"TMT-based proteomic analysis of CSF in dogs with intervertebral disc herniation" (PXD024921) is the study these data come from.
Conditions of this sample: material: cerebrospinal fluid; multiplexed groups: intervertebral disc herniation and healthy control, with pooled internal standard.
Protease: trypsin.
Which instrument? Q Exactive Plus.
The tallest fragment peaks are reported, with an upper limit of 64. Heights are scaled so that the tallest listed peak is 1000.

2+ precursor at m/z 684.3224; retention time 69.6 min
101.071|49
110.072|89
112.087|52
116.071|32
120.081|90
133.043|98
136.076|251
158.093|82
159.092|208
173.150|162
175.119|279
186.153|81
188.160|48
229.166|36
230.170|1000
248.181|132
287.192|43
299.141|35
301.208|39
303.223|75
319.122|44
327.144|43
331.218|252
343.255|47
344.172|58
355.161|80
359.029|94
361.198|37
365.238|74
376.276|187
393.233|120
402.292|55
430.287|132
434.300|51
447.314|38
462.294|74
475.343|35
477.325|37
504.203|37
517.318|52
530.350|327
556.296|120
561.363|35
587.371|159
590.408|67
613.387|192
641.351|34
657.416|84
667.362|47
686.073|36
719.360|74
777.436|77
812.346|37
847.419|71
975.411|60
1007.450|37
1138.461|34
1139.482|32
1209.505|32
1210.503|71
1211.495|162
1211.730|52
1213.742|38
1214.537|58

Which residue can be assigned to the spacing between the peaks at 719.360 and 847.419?
The gap comes to 128.059. The residue that fits is glutamine (Q), residue mass 128.059.

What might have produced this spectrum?
[TMT6plex]-YYYQC[Carbamidomethyl]WR
Confidence: 99%
Competing matches: n/a

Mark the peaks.
ion	m/z
y1	175.119
y2	361.198
y5	812.346
y6	975.411
b1	393.233
b2	556.296
b3	719.360
b4	847.419
b5	1007.450
y1-NH3	158.093
y2-NH3	344.172
y3-NH3	504.203
a1	365.238
imm. Q	101.071
imm. R-NH3	112.087
imm. C(cam)	133.043
imm. Y	136.076
imm. W	159.092
whole tag	230.170